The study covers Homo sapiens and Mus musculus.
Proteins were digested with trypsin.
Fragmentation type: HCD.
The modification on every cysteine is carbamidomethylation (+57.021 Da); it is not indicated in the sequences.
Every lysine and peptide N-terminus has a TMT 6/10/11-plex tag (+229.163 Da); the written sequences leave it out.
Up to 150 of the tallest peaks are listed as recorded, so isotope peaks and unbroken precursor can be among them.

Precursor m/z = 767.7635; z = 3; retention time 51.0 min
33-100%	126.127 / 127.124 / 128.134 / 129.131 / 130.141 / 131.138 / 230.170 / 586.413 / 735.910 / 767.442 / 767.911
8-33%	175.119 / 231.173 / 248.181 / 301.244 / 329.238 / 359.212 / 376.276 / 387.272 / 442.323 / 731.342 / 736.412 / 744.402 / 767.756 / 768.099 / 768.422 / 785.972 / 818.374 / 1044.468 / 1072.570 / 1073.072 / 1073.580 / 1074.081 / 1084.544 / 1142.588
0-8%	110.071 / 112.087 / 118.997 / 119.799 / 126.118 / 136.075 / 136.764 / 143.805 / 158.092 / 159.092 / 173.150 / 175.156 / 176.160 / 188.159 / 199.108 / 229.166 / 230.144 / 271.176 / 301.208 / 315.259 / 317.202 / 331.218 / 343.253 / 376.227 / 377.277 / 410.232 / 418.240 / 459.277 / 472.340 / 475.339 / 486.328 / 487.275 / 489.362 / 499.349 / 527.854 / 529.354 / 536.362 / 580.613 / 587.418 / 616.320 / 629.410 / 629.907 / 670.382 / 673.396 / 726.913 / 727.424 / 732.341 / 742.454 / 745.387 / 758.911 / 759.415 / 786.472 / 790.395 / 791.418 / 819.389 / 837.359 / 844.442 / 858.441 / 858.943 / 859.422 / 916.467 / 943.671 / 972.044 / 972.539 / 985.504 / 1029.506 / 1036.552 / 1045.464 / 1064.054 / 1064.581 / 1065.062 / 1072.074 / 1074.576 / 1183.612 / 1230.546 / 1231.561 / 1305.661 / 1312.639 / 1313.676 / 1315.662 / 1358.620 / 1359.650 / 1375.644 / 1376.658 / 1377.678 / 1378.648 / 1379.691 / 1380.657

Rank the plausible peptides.
EQEDSPEWQKPLK - very high

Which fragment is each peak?
mz,ion
126.12,reporter ion
126.13,reporter ion
127.12,reporter ion
128.13,reporter ion
129.13,reporter ion
130.14,reporter ion
131.14,reporter ion
159.09,W immonium
230.17,intact tag
231.17,intact tag iso1
331.22,a1
359.21,b1
376.28,y1
377.28,y1 iso1
459.28,a2
472.34,y4^2
487.28,b2
489.36,y2
527.85,y5-17^2
536.36,y5^2
586.41,y3
587.42,y3 iso1
616.32,b3
629.41,y6^2
629.91,y6^2 iso1
731.34,b4
732.34,b4 iso1
742.45,y8^2
785.97,y9^2
786.47,y9^2 iso1
818.37,b5
858.44,b10^2
858.94,b10^2 iso1
943.67,y4
972.04,y12^2
972.54,y12^2 iso1
1044.47,b7
1045.46,b7 iso1
1230.55,b8
1358.62,b9

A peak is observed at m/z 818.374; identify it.
The signal at m/z 818.374 corresponds to b5, namely the first 5 residues (EQEDS), charge 1+.

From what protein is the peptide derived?
Origin recognition complex subunit 1 (Orc1, Q9Z1N2, Mus musculus), residues 177 to 189.

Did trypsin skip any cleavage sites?
No missed sites.